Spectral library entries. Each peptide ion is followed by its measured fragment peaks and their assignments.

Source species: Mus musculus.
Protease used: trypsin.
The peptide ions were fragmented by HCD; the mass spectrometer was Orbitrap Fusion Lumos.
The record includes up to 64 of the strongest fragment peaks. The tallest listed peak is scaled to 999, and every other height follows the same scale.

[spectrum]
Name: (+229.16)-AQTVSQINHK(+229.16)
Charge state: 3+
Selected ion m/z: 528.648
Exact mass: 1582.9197
m/z (Th) | height | annotation
533.305 | 999 | 
773.424 | 865 | 
844.463 | 743 | 
644.382 | 508 | 
573.345 | 480 | 
670.363 | 401 | 
915.498 | 365 | 
335.685 | 330 | 
530.314 | 252 | b3
376.276 | 243 | y1
230.170 | 222 | cleaved tag
741.401 | 221 | 
745.430 | 169 | 
444.302 | 165 | 
513.335 | 159 | y2
175.119 | 142 | 
629.383 | 142 | b4
812.438 | 137 | 
627.378 | 129 | y3
476.283 | 124 | 
716.415 | 117 | b5
429.266 | 100 | b2
259.140 | 95 | 
816.470 | 94 | 
331.218 | 91 | 
257.171 | 86 | y2^2
178.200 | 86 | 
1012.516 | 72 | 
195.088 | 70 | 
326.680 | 67 | 
616.387 | 66 | 
515.294 | 66 | 
887.504 | 66 | 
657.357 | 65 | 
941.479 | 65 | 
698.404 | 60 | b5-H2O
826.458 | 59 | b6-H2O
545.350 | 58 | 
272.135 | 56 | 
297.166 | 56 | 
201.087 | 52 | 
660.274 | 52 | 
353.686 | 47 | 
209.103 | 46 | 
375.235 | 46 | 
1141.561 | 45 | 
512.304 | 45 | b3-H2O
371.204 | 45 | 
526.784 | 42 | 
523.306 | 41 | 
653.337 | 41 | 
301.208 | 39 | b1
516.278 | 39 | 
158.092 | 39 | 
489.278 | 38 | 
814.349 | 38 | 
601.388 | 36 | a4
522.963 | 36 | 
216.098 | 35 | 
734.444 | 35 | 
596.812 | 34 | 
1072.602 | 34 | 
555.293 | 34 | 
212.103 | 34 | 
Conf.: high, 99%

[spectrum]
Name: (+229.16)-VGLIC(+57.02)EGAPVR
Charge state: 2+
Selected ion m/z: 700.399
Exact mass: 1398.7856
m/z (Th) | height | annotation
1071.561 | 999 | y10
1245.673 | 959 | 
230.170 | 866 | cleaved tag
1242.664 | 866 | 
1241.666 | 565 | 
499.299 | 551 | y5
958.522 | 535 | b7
1029.559 | 524 | b8
354.214 | 488 | y3-NH3
612.428 | 442 | b4
499.344 | 419 | b3
1170.629 | 363 | 
175.119 | 349 | y1
301.244 | 337 | a1
1001.565 | 290 | a8
386.260 | 267 | b2
329.239 | 249 | b1
788.372 | 222 | y7
772.459 | 207 | b5
901.503 | 193 | b6
901.454 | 190 | y8
471.349 | 182 | a3
169.134 | 161 | int PV-CO
371.240 | 160 | y3
178.200 | 140 | 
1014.539 | 133 | y9
197.128 | 131 | int PV
873.506 | 112 | a6
1224.640 | 112 | 
347.102 | 111 | int C(+57.02)EG
628.341 | 93 | y6
1227.650 | 91 | 
257.161 | 82 | y2-NH3
376.276 | 77 | 
584.433 | 74 | a4
473.329 | 72 | 
744.464 | 65 | a5
654.896 | 61 | 
681.450 | 61 | 
188.160 | 57 | 
442.277 | 46 | y4
1197.683 | 46 | 
290.081 | 46 | int C(+57.02)E
418.139 | 46 | int C(+57.02)EGA
425.251 | 45 | y4-NH3
133.043 | 44 | imm(C(cam))
158.092 | 43 | y1-NH3
311.208 | 42 | 
771.345 | 40 | y7-NH3
120.081 | 39 | 
186.153 | 37 | 
214.155 | 37 | 
479.765 | 33 | 
173.150 | 32 | 
176.160 | 31 | 
1151.654 | 31 | 
178.207 | 30 | 
138.073 | 29 | 
138.408 | 29 | 
691.395 | 29 | p-H2O^2
460.186 | 27 | int IC(+57.02)EG
980.550 | 27 | 
1154.666 | 27 | 
228.134 | 27 | 
Conf.: high, 99%

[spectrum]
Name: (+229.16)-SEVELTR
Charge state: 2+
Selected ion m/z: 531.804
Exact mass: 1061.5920
m/z (Th) | height | annotation
674.356 | 999 | b4
908.480 | 490 | 
907.483 | 476 | 
787.440 | 355 | b5
175.119 | 341 | y1
904.473 | 320 | 
230.170 | 301 | cleaved tag
545.313 | 286 | b3
446.245 | 266 | b2
389.251 | 203 | y3
617.362 | 180 | y5
833.436 | 176 | 
259.140 | 159 | y2-NH3
646.361 | 150 | a4
890.460 | 123 | 
522.799 | 122 | p-H2O^2
509.790 | 101 | 
376.276 | 87 | 
888.487 | 85 | b6
746.404 | 83 | y6
158.092 | 82 | y1-NH3
178.203 | 77 | 
887.450 | 70 | 
517.319 | 70 | a3
317.202 | 66 | b1
759.445 | 61 | a5
418.250 | 57 | a2
908.565 | 49 | 
289.207 | 49 | a1
276.167 | 46 | y2
215.139 | 42 | int LT
870.476 | 41 | b6-H2O
372.224 | 38 | y3-NH3
907.574 | 33 | 
144.077 | 31 | 
518.293 | 29 | y4
922.570 | 29 | 
889.469 | 28 | 
136.076 | 27 | 
576.392 | 27 | 
487.308 | 26 | 
188.160 | 26 | 
904.562 | 26 | 
173.150 | 25 | 
844.460 | 25 | 
186.153 | 24 | 
860.493 | 23 | a6
444.748 | 23 | 
588.356 | 22 | 
872.445 | 22 | 
229.118 | 22 | int EV
273.213 | 22 | 
886.462 | 20 | 
516.798 | 20 | 
656.346 | 19 | b4-H2O
864.454 | 19 | 
833.529 | 18 | 
388.240 | 17 | 
289.162 | 17 | 
741.435 | 16 | 
475.345 | 16 | 
863.456 | 16 | 
675.460 | 16 | 
187.144 | 16 | int LT-CO
Conf.: high, 99%

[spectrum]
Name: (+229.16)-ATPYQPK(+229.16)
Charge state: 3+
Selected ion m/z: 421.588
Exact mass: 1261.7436
m/z (Th) | height | annotation
402.255 | 999 | b2
473.328 | 597 | y2
376.276 | 290 | y1
230.170 | 211 | cleaved tag
301.207 | 208 | b1
634.376 | 186 | a4
384.244 | 142 | b2-H2O
662.371 | 125 | b4
374.260 | 115 | a2
358.229 | 112 | 
584.360 | 79 | y3-NH3
273.212 | 61 | a1
237.168 | 54 | y2^2
455.281 | 53 | 
236.160 | 47 | 
136.076 | 38 | imm(Y)
481.297 | 31 | b3-H2O
233.128 | 25 | 
437.307 | 24 | 
472.288 | 22 | 
187.634 | 19 | 
292.192 | 19 | 
358.265 | 18 | y1-H2O
679.397 | 15 | 
499.308 | 14 | b3
386.260 | 14 | 
401.252 | 14 | 
178.205 | 13 | 
672.403 | 13 | 
181.097 | 11 | 
176.160 | 11 | 
173.149 | 11 | 
330.234 | 11 | 
178.199 | 11 | 
583.376 | 10 | y3-H2O
Conf.: high, 99%